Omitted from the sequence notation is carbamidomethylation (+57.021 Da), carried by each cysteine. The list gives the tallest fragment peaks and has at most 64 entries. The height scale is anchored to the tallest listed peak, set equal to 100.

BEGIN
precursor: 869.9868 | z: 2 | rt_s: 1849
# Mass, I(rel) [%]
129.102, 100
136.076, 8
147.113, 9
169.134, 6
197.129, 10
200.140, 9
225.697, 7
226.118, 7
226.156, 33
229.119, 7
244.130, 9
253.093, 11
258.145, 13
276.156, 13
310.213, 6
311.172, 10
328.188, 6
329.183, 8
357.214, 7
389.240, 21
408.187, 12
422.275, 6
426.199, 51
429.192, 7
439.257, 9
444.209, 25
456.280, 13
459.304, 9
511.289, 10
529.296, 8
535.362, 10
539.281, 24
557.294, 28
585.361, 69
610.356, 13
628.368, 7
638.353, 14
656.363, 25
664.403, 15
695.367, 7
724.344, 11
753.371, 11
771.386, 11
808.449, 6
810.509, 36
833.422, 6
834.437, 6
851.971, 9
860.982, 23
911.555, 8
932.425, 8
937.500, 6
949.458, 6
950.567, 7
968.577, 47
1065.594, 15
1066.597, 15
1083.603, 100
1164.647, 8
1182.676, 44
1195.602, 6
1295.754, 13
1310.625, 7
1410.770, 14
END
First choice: EAKDLVDGTPKPVLEK (very strong)
Modifications: none | Theoretical neutral mass: 1737.9513 Da | Precursor error: +4.5 ppm | Backbone bonds with an ion: 11 of 15 | Observed mass: 1737.959 Da | Order taken from the database: E1-K3, P10-K11, P12-V13
Fragment assignments: {"129.102": "y1-18", "147.113": "y1", "169.134": "int PV-28", "197.129": "int PV", "200.140": "int AK", "226.156": "int PK", "229.119": "int DL", "244.130": "int KD", "258.145": "y2-18", "276.156": "y2", "310.213": "int PVL", "311.172": "b3-18", "328.188": "int DLV", "329.183": "b3", "357.214": "int KDL", "389.240": "y3", "422.275": "int PKPV", "426.199": "b4-18", "439.257": "int PVLE", "444.209": "b4", "456.280": "y8^2+", "529.296": "a5", "535.362": "int PKPVL", "539.281": "b5-18", "557.294": "b5", "585.361": "y5", "628.368": "a6", "638.353": "b6-18", "656.363": "b6", "664.403": "int PKPVLE", "753.371": "b7-18", "771.386": "b7", "810.509": "y7", "860.982": "precursor-18^2+", "911.555": "y8", "950.567": "y9-18", "968.577": "y9", "1065.594": "y10-18", "1066.597": "y10-18 isotope", "1083.603": "y10", "1182.676": "y11", "1295.754": "y12", "1410.770": "y13"}

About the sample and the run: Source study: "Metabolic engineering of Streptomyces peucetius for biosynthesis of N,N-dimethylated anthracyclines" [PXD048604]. Sample: Streptomyces peucetius subsp. caesius. The proteins were cleaved with trypsin. Setup: Q Exactive HF, HCD.